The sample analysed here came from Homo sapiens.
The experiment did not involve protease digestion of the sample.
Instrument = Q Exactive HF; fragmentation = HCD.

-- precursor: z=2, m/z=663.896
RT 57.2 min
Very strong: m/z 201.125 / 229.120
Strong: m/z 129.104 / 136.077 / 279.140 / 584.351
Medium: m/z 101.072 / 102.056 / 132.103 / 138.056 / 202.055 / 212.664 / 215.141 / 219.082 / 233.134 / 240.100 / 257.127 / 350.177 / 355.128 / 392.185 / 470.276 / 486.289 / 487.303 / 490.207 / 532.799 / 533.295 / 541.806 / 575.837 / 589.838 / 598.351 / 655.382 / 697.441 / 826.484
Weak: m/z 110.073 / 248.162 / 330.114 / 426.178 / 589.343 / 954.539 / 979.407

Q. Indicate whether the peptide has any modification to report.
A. Modifications to report: none.

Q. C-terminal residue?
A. Leucine or isoleucine, written L/I.

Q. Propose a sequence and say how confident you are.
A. REIAKVEQQIL, firm, 99%

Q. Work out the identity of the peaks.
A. {"541.806": "b9++", "101.072": "imm Q", "102.056": "imm E", "132.103": "y1+", "470.276": "b4+", "533.295": "b9-NH3++", "655.382": "prec-NH3++", "532.799": "b9-H2O++", "589.838": "b10-NH3++", "826.484": "b7+", "697.441": "b6+", "954.539": "b8+", "589.343": "b10-H2O++"}

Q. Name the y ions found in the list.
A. y1.

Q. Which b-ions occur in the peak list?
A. b4, b6, b7, b8 and b9.

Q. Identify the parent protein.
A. Putative nuclear receptor corepressor 1-like protein NCOR1P1 (NCOR1P1, Q9H4R4), residues 81 to 91 (shared; other genes: 1).